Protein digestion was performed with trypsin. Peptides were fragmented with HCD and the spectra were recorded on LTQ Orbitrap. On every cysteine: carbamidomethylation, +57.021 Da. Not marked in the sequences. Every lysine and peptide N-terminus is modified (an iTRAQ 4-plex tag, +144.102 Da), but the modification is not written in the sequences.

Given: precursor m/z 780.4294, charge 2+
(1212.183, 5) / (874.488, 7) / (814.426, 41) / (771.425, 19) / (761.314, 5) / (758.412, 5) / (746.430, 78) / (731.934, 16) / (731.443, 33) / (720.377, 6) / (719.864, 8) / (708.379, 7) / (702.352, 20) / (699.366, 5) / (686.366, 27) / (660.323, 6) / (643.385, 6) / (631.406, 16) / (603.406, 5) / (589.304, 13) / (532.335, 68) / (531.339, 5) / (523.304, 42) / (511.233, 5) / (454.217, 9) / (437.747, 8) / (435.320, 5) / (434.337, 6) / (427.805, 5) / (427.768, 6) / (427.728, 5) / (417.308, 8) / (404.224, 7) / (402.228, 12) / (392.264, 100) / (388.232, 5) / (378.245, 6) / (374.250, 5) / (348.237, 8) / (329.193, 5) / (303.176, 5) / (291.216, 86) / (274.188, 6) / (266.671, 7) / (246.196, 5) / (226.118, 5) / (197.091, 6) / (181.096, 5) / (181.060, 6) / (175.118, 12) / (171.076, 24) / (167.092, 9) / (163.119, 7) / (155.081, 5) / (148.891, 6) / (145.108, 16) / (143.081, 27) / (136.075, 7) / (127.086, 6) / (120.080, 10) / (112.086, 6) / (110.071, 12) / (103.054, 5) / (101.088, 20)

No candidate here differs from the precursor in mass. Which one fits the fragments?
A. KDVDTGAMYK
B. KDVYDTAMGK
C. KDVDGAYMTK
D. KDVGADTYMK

C
Ion types: b and y; matched: 6 for A, 5 for B, 12 for C and 7 for D.

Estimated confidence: very strong, 99%
Marked peaks: 291.22 y1 | 392.26 y2 | 523.30 y3 | 686.37 y4 | 814.43 y6 | 417.31 b1 | 532.34 b2 | 631.41 b3 | 746.43 b4 | 402.23 b5^2+ | 874.49 b6 | 437.75 b6^2+ | 274.19 y1-NH3 | 374.25 y2-H2O | 603.41 a3 | 771.43 precursor-H2O^2+ | 136.08 imm(Y) | 145.11 tag ion